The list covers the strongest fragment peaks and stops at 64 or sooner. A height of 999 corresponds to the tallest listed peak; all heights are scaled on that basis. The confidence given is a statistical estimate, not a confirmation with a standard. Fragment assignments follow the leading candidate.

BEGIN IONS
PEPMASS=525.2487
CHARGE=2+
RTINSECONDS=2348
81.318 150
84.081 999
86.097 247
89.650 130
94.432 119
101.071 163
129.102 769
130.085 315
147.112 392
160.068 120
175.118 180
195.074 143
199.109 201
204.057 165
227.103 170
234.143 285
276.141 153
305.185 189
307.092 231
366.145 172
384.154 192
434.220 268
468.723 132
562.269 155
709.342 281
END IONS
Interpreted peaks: 84.08 (immonium K-NH3), 101.07 (immonium Q), 129.10 (y1-H2O), 130.09 (y1-NH3), 147.11 (y1), 195.07 (b2-NH3), 234.14 (y2), 305.19 (y3), 434.22 (y4), 562.27 (y5), 709.34 (y6)
Assignment: NPEFQEASK
Assignment confidence: 0.99
Formula: C45H68N12O17
Explained intensity: 63%
Bonds covered: 6 of 8
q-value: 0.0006
From protein: L-lactate dehydrogenase (ldh, Q04K99)

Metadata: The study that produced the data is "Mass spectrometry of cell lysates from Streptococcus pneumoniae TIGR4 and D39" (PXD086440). Organisms in this study: Streptococcus pneumoniae TIGR4 and Streptococcus pneumoniae D39. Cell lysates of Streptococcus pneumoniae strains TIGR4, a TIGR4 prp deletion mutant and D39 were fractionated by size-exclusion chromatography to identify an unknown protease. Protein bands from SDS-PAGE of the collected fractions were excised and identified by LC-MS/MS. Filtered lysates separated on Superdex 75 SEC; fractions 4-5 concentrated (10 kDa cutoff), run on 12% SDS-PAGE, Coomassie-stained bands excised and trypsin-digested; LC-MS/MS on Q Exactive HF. The protease used was trypsin. These spectra were measured on Q Exactive HF.